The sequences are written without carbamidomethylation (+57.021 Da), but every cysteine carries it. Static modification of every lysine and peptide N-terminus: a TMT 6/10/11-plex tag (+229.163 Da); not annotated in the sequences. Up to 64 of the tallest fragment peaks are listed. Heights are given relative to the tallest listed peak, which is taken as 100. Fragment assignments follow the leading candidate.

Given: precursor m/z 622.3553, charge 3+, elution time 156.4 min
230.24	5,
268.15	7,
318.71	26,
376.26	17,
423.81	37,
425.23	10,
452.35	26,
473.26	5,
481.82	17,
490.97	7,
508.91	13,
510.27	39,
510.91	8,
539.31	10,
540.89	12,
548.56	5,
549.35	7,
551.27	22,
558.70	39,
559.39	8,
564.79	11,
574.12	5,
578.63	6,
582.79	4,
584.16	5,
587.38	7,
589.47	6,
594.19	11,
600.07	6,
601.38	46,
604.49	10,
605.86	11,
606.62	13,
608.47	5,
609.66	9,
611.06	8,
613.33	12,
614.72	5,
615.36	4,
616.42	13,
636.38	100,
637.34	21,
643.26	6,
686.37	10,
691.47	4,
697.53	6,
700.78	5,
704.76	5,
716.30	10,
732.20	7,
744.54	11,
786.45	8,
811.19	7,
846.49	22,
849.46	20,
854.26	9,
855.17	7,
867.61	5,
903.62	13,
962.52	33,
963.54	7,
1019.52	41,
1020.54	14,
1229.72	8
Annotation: y1 +K (376.26), y2 +Y (539.31), y3 +P (636.38), y3^2 (318.71), y5 +PL (846.49), y5^2 (423.81), y6 +G (903.62), y6^2 (452.35), y7^2 +L (508.91), b4 (615.36), b5 +A (686.37), b6 +Y (849.46), b6^2 (425.23), b7 +L (962.52), b7^2 (481.82), b8 +G (1019.52), b8^2 (510.27), b9^2 +P (558.70), b10 +L (1229.72), b10-H2O^2 (606.62), precursor-H2O^3 (616.42), y3+i (637.34), b7+i (963.54), b8+i (1020.54)
Top candidate: AEQGAYLGPLPYK
Confidence in the match: 99%
Modified residues: only the fixed ones | Calculated mass: 1864.0500 Da | Precursor error: -3.2 ppm | Backbone bonds with an ion: 9 of 12 | Residues the ladder does not order: A1-G4

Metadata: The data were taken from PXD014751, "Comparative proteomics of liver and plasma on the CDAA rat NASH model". The sample is from Rattus norvegicus. Conditions of this sample: strain: Han Wistar (RjHan:WI); time: 12 weeks on diet; diet: CDAA and CSAA animals mixed in one TMT plex. Proteins were subjected to digestion with trypsin. Instrument: Orbitrap Fusion Lumos (fragmentation by CID). Low-resolution MS/MS; allow 0.5 m/z on fragment masses.